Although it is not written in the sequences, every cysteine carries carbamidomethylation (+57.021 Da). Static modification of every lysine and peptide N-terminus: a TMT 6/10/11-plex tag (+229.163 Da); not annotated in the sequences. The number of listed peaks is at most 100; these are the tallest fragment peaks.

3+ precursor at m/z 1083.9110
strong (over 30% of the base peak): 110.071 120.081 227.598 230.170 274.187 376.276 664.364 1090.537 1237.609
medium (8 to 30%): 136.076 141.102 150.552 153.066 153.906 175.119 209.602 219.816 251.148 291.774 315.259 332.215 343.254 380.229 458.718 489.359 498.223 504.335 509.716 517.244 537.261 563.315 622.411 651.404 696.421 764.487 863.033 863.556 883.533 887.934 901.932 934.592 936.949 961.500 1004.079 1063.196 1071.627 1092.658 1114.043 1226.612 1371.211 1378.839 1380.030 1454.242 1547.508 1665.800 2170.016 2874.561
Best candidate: WFTPEAEFPLCGHATLASAAVLFQK (0.99)
Mods: only the fixed ones | Formula: C147[13C]8H231N33[15N]2O39S | Monoisotopic mass: 3248.7098 Da | Error: +0.4 ppm | Share of listed intensity explained: 50% | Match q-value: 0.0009 | Species: Mus musculus | Measured neutral mass: 3248.711 Da | Stretches of unproven order: W1-F2, P4-A6, P9-A14, T15-A17, S18-A19
Matched peaks:
cleaved tag: 230.170
imm(H): 110.071
imm(F): 120.081
b8: 1237.609
b3: 664.364
y1: 376.276
b7: 1090.537
y2: 504.335
y4: 764.487
b2: 563.315
y6: 934.592
y5: 863.556
b6: 961.500
y3: 651.404
y8: 1092.658
b14^2: 936.949
b18-18^2: 1114.043

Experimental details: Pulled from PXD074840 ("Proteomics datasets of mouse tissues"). In terms of species, the sample is from Mus musculus. Sample conditions: strain: C57BL/6N; sex: male and female mixed in TMT set. Digestion: trypsin. Spectra were acquired by HCD fragmentation; the instrument was Orbitrap Exploris 240.